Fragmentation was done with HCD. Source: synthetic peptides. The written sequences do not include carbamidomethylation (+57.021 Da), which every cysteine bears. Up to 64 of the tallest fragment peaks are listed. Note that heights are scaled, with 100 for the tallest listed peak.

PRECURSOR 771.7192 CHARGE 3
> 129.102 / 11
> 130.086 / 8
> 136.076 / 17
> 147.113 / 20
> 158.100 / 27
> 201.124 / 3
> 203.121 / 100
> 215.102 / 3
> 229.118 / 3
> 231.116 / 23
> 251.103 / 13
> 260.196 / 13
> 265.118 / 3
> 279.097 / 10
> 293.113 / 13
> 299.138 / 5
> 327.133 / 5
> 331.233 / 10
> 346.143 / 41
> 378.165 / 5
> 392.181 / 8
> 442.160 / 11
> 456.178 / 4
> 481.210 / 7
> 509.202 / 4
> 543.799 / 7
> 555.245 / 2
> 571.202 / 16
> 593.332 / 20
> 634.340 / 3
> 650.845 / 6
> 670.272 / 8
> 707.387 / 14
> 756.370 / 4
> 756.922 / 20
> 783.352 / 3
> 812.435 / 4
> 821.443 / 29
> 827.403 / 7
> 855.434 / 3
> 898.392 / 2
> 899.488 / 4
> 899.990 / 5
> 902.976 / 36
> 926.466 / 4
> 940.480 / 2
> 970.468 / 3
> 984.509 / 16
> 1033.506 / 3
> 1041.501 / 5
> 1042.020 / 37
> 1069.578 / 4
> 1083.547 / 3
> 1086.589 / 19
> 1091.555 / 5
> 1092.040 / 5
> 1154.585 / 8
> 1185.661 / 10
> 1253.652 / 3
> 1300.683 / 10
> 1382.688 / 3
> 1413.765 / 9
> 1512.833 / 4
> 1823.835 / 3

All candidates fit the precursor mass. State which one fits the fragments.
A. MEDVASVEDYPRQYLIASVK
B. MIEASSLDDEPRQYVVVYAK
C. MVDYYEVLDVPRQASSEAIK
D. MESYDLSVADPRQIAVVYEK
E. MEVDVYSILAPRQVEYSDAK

C = MVDYYEVLDVPRQASSEAIK.

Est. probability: 0.99
Assigned peaks:
| m/z | ion |
|---|---|
| 147.11 | y1 |
| 260.20 | y2 |
| 331.23 | y3 |
| 634.34 | y6 |
| 1086.59 | y10 |
| 543.80 | y10^2+ |
| 1185.66 | y11 |
| 593.33 | y11^2+ |
| 1300.68 | y12 |
| 650.85 | y12^2+ |
| 1413.77 | y13 |
| 707.39 | y13^2+ |
| 1512.83 | y14 |
| 756.92 | y14^2+ |
| 821.44 | y15^2+ |
| 902.98 | y16^2+ |
| 984.51 | y17^2+ |
| 1042.02 | y18^2+ |
| 1091.56 | y19^2+ |
| 231.12 | b2 |
| 346.14 | b3 |
| 509.20 | b4 |
| 129.10 | y1-H2O |
| 130.09 | y1-NH3 |
| 812.44 | y15-H2O^2+ |
| 1033.51 | y18-NH3^2+ |
| 203.12 | a2 |
| 481.21 | a4 |
| 201.12 | int EV-CO |
| 215.10 | int VD |
| 229.12 | int EV |
| 251.10 | int DY-CO |
| 265.12 | int YE-CO |
| 279.10 | int DY |
| 293.11 | int YE |
| 299.14 | int YY-CO |
| 327.13 | int YY |
| 378.17 | int VDY |
| 392.18 | int YEV |
| 442.16 | int DYY |
| 456.18 | int YYE |
| 555.25 | int YYEV |
| 571.20 | int DYYE |
| 136.08 | Imm-Y |